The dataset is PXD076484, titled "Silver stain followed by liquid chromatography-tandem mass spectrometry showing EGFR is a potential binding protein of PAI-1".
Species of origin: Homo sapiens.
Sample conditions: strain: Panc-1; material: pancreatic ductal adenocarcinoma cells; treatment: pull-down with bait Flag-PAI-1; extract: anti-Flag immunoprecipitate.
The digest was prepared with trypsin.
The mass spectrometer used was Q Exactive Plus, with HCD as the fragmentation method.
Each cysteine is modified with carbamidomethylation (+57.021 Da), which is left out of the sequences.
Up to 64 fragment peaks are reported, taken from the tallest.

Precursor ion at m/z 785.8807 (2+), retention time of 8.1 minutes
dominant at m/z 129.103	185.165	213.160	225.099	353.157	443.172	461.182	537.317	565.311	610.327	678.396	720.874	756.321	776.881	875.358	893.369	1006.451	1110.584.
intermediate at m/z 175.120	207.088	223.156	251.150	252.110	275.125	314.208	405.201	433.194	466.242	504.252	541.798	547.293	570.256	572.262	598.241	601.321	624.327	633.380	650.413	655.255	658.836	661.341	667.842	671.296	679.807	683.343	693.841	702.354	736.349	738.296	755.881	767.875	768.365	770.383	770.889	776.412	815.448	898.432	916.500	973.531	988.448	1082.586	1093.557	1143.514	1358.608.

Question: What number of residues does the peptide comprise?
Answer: A total of 14 residues.

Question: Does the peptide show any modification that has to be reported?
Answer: The answer is no.

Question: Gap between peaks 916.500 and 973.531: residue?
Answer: For a gap of 57.031, the match is glycine (G), with residue mass 57.021.

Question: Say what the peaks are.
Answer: 461.182 y4+ | 598.241 y5+ +H | 893.369 y8+ +HTG | 1006.451 y9+ +I | 1143.514 y10+ +H | 572.262 y10++ | 1358.608 y12+ +TN | 679.807 y12++ | 736.349 y13++ +L | 213.160 b2+ +VL | 314.208 b3+ +T | 565.311 b5+ +NH | 678.396 b6+ +I | 815.448 b7+ +H | 916.500 b8+ +T | 973.531 b9+ +G | 1110.584 b10+ +H | 624.327 b11++ +H | 667.842 b12++ +S | 443.172 y4-H2O+ | 738.296 y7-H2O+ | 875.358 y8-H2O+ | 988.448 y9-H2O+ | 671.296 y12-NH3++ | 1093.557 b10-NH3+ | 658.836 b12-H2O++ | 702.354 b13-H2O++ | 185.165 a2+ | 537.317 a5+ | 1082.586 a10+ | 776.881 prec-H2O++ | 207.088 int. HS-H2O | 223.156 int. HI-CO | 225.099 int. HS | 251.150 int. HI | 252.110 int. NH | 275.125 int. HH | 353.157 int. TNH | 433.194 int. HTGH | 466.242 int. LTNH

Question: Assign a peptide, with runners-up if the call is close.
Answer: VLTNHIHTGHHSSM, probability 99%

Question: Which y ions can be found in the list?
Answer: y4, y5, y8, y9, y10, y12 and y13.

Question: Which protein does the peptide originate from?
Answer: Protein arginine N-methyltransferase 5 (PRMT5, O14744), residues 137 to 150.

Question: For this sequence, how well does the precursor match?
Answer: Calc. m/z 785.8808, error -0.1 ppm.